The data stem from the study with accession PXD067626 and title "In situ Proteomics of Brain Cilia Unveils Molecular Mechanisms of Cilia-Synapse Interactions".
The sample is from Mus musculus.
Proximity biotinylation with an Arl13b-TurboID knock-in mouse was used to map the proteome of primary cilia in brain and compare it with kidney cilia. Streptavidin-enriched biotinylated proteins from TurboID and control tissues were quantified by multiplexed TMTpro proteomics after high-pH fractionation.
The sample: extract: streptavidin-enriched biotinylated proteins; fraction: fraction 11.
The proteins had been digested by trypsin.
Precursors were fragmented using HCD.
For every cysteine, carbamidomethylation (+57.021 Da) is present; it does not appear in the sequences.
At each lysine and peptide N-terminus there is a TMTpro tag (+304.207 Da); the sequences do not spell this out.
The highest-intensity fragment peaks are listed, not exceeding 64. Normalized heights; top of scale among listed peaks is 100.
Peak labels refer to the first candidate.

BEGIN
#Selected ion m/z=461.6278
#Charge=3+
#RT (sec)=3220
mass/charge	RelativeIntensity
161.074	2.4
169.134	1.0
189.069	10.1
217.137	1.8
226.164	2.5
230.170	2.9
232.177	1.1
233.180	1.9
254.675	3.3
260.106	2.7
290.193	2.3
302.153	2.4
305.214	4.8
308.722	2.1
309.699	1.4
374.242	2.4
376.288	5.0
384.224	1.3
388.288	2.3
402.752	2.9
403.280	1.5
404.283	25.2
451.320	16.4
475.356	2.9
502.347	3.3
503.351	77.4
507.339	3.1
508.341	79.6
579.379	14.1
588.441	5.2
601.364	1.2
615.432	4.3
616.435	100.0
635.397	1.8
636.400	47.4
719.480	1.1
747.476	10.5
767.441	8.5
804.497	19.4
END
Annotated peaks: y1 +K 451.320; y1^2+ 226.164; y2 +G 508.341; y2^2+ 254.675; y3 +A 579.379; y3^2+ 290.193; y4 +G 636.400; y5 +M 767.441; y5^2+ 384.224; b1 +V 404.283; b2 +V 503.351; b3 +I 616.435; b4 +M 747.476; b5 +G 804.497; a1 376.288; a2 475.356; a3 588.441; a4 719.480; int(MG-28) 161.074; int(MG) 189.069; int(MGA) 260.106; int(IMG) 302.153; whole tag 305.214
Match: VVIMGAGK
Match confidence: 99%
Elemental formula: C50[13C]14H113N11[15N]4O15S | Mass error: +0.2 ppm | Bond coverage: 7 of 7 | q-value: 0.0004 | From protein: Neutral alpha-glucosidase AB (Ganab, Q8BHN3) | Location: 892-899 | Taxon: Mus musculus | Measured neutral mass: 1381.862 Da